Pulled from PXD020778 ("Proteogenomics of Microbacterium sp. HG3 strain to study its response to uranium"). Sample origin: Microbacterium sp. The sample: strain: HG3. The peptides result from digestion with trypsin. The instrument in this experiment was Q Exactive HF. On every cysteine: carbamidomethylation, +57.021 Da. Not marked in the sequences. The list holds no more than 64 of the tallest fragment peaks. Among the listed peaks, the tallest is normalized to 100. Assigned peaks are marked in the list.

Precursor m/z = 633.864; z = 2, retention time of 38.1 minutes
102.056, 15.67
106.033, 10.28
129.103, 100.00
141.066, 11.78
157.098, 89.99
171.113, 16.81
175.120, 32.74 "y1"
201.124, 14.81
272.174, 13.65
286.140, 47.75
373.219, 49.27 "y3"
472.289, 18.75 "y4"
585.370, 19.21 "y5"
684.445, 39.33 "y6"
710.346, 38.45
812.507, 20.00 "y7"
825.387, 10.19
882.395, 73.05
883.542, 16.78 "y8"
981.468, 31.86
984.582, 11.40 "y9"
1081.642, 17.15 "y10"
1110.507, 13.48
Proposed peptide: ANPTAQVLVPTR
P(correct): 99%
PTMs: none; Elemental formula: C55H95N17O17; Theoretical neutral mass: 1265.7092 Da; Explained intensity: 32%; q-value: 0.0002; Neutral mass: 1265.713 Da
Likely co-fragmented peptide: GVEVGDGFETTR/2 at m/z 633.80, with 157.10 [b2], 286.14 [b3], 710.35 [y6], 882.40 [y8], 981.47 [y9], 1110.51 [y10]